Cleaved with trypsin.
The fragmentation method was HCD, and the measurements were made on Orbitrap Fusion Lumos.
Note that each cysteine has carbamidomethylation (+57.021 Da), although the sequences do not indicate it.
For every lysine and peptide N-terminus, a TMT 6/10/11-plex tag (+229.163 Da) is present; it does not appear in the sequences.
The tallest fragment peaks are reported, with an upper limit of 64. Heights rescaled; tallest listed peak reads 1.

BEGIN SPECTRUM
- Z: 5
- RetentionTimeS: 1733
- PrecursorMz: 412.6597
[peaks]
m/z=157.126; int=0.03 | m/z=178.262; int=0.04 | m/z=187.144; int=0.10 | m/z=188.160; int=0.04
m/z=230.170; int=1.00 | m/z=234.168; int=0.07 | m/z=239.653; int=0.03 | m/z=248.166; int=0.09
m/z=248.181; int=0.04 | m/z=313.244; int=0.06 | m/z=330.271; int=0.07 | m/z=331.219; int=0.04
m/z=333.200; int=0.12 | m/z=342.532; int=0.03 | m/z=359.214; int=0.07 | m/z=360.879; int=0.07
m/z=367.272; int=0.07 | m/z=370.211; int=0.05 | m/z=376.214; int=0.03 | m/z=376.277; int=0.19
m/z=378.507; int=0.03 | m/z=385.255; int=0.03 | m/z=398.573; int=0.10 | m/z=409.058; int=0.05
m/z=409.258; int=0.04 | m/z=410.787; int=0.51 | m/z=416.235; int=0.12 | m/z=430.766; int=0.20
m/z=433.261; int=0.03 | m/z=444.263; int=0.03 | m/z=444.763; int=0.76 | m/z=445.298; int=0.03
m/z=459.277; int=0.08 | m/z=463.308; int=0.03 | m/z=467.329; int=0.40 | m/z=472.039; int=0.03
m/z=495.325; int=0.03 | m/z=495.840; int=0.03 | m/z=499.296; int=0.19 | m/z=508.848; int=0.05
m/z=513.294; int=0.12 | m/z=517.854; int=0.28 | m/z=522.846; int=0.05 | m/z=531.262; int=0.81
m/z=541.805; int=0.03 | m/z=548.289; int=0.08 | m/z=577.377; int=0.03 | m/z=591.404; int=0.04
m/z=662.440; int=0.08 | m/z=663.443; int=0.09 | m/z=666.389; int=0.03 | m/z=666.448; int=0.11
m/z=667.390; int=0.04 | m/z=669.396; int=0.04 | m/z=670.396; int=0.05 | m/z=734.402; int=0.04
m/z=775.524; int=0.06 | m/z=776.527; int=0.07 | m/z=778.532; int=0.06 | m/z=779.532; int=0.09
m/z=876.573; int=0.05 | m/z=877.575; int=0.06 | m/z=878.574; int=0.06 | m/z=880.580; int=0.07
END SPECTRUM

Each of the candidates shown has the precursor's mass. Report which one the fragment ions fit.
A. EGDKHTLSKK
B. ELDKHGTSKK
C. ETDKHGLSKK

EGDKHTLSKK, labeled A.

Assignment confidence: 0.99
Ions assigned: 230.170: cleaved tag, 331.219: a1, 342.532: b5 3+, 359.214: b1, 367.272: y2 2+, 376.214: b6 3+, 376.277: y1, 409.058: precursor-H2O 5+, 409.258: precursor-NH3 5+, 410.787: y3 2+, 416.235: b2, 444.763: b4 2+, 445.298: internal SK, 467.329: y4 2+, 495.325: internal KH, 508.848: y5-H2O 2+, 513.294: b5 2+, 517.854: y5 2+, 531.262: b3, 577.377: y6-H2O 2+